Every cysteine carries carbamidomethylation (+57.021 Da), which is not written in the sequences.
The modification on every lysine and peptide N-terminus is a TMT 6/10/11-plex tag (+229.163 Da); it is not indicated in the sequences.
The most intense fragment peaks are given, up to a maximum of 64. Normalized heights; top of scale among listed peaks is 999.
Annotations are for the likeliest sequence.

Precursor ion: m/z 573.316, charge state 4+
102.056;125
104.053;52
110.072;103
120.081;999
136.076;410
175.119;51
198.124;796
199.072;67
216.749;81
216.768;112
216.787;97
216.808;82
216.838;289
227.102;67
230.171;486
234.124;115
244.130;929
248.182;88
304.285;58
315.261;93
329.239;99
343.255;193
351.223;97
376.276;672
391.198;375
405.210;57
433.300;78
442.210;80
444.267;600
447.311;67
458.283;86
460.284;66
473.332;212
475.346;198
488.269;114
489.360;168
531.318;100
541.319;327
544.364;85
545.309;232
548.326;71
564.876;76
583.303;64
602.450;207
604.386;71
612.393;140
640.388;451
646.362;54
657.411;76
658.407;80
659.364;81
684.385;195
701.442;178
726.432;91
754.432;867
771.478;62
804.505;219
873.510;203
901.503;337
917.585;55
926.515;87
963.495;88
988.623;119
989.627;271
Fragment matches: 376.276 (y1 +K); 475.346 (y2 +V); 604.386 (y3 +E); 701.442 (y4 +P); 351.223 (y4^2); 488.269 (b3 +NSG); 684.385 (b5 +PV); 926.515 (b7 +LE); 102.056 (immonium E); 120.081 (immonium F); 230.171 (intact tag)
Match: NSGPVLEVNTDFSPEVK
Est. probability: 0.90
Elemental formula: C96[13C]8H166N22[15N]2O33
Theoretical neutral mass: 2289.2258 Da
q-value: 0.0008
Protein match: Serine/arginine repetitive matrix 2 (Srrm2, A0A8I6A2Y2)
Protein's organism: Rattus norvegicus
Stretches of unproven order: N1-G3, P4-V5, L6-E7, V8-S13

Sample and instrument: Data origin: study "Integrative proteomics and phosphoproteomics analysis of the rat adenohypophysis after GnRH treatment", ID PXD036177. The sample was obtained from Rattus norvegicus. Experimental condition: material: adenohypophysis; multiplexed conditions: negative control and GnRH (gonadorelin) treated. Proteins were subjected to digestion with trypsin. Instrument: Q Exactive HF, HCD.